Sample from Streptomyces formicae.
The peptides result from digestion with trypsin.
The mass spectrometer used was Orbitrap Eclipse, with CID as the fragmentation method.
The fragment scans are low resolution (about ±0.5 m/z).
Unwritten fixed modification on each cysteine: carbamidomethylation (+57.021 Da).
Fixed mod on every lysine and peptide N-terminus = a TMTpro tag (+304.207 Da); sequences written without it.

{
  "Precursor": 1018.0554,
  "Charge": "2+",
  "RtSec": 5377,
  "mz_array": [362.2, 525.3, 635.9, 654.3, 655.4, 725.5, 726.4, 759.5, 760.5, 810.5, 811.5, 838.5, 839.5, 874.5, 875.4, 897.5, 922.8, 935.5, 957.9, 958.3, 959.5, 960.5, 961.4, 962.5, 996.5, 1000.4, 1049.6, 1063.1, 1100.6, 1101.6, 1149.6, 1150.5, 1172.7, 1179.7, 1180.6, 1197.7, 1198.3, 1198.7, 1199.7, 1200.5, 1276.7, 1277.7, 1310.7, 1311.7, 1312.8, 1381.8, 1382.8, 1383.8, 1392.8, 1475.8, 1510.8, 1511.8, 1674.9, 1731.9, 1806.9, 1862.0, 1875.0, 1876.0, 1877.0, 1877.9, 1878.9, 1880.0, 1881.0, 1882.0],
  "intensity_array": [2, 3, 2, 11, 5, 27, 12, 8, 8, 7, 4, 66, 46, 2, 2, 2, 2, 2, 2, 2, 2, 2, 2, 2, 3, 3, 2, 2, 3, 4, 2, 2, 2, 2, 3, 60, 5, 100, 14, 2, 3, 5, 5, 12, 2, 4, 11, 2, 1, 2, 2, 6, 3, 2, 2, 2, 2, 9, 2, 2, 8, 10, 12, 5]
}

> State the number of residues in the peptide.
Length: 16 residues.

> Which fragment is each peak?
b5: 838.5
y11: 1197.7
b5 13C: 839.5
b4: 725.5
b4 13C: 726.4
b3: 654.3
y7: 759.5
a5: 810.5
y12: 1310.7
b3 13C: 655.4
y13: 1381.8
b9: 1276.7
y11-17: 1180.6
b2: 525.3
y10: 1100.6
y8: 874.5
y14: 1510.8
b6: 935.5
y11-18: 1179.7

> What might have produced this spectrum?
GYEALPPEDVVATLTR - confident

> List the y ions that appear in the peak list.
y7, y8, y10, y11, y12, y13 and y14.

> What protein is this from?
Anhydro-N-acetylmuramic acid kinase (anmK, A0A291QKE1), residues 255 to 270.